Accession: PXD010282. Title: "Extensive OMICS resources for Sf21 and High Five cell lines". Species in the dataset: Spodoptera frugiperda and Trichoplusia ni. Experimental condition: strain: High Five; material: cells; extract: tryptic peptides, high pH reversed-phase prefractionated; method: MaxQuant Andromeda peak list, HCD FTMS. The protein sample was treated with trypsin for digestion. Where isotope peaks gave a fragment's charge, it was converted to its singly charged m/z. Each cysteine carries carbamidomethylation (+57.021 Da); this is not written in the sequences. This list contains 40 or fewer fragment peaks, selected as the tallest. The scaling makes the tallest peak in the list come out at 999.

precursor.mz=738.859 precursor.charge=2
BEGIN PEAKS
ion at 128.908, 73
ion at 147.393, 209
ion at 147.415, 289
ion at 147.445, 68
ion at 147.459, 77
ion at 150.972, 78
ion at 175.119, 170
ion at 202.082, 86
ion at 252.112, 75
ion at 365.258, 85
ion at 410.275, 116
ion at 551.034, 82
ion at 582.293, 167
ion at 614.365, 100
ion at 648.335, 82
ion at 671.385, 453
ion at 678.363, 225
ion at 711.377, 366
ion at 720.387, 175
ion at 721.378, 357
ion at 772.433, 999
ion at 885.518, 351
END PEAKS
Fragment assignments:
y1	175.119
b2	202.082
y5	614.365
y6	671.385
y7	772.433
y8	885.518
Hits:
#1 SNENM(ox)ITGPLTQR	99%
PTMs: oxidation on M5 | Monoisotopic mass: 1475.7038 Da | Intensity explained: 46% | Cleavages seen: 6 of 12 | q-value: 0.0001 | Measured neutral mass: 1475.703 Da | Order not shown by the fragments: S1-N2, E3-M5, P9-Q12